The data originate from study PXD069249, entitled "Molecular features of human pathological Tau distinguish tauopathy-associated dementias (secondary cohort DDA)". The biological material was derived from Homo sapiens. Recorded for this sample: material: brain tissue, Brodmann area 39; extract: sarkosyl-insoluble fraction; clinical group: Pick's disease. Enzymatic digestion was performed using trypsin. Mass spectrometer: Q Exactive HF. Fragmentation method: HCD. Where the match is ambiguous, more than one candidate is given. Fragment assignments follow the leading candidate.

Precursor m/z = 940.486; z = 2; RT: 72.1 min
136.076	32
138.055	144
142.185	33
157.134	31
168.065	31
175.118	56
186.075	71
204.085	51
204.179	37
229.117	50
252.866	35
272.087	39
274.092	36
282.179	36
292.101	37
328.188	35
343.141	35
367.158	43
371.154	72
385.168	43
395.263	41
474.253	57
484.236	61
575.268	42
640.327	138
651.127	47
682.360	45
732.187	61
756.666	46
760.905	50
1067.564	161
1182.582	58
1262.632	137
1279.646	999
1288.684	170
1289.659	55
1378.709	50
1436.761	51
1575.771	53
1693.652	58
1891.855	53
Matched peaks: y1 at 175.118; y9 at 1067.564; y10 at 1182.582; y11 at 1279.646; y11++ at 640.327; y12 at 1378.709; b2 at 229.117; y11-NH3 at 1262.632; b4-H2O at 385.168; b5-H2O at 484.236
Likeliest peptide: LDSSVVPN(deam)TVTEFTITR
Assignment confidence: 90%
Modified residues: deamidation on N8
Formula: C82H134N20O30
Calculated monoisotopic mass: 1878.9575 Da
Share of listed intensity explained: 52%
Backbone bonds with an ion: 6 of 16
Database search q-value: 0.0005
Organism: Homo sapiens
Precursor neutral mass: 1878.957 Da